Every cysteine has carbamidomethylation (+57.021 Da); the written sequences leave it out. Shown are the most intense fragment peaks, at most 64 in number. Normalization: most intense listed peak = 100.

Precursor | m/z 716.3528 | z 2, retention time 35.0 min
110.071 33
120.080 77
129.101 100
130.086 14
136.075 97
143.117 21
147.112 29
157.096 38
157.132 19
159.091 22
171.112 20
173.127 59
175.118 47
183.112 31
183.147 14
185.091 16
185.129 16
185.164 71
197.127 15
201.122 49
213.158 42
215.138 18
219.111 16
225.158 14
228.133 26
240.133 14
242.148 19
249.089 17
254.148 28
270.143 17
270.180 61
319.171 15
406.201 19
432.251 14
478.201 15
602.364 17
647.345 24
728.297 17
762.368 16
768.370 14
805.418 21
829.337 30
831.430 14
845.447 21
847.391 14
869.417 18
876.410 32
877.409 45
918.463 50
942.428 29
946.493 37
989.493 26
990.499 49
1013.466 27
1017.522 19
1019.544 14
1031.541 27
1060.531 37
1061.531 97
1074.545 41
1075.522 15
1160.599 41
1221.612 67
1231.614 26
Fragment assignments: 120.08 (immonium F); 129.10 (y1-H2O); 130.09 (y1-NH3); 136.08 (immonium Y); 147.11 (y1); 173.13 (a2); 183.11 (b2-H2O); 201.12 (b2); 254.15 (b3-H2O); 478.20 (y4); 728.30 (y6); 829.34 (y7); 942.43 (y8); 1013.47 (y9)
ID: ISAFALTSYGCNK (confidence 99%)
Modifications: only the fixed ones | Molecular formula: C63H98N16O20S | Calculated monoisotopic mass: 1430.6864 Da | Error: +3.2 ppm | Matched intensity: 30% | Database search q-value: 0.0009 | Order not fixed by the main ion series: I1-S2, A3-F4, S8-Y9, G10-N12
Likely also present: GVLVALNDQISSGR (2+), giving 157.10 (b2); 175.12 (y1); 270.18 (b3); 319.17 (y3); 406.20 (y4); 647.35 (y6); 762.37 (y7); 876.41 (y8); 989.49 (y9); 1060.53 (y10)

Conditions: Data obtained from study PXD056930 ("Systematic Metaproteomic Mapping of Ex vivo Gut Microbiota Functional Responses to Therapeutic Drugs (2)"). Recorded for this sample: organism: human gut metagenome; material: feces (ex vivo cultured gut microbiota). The protease used was trypsin. Spectra from Orbitrap Exploris 480, fragmentation method HCD.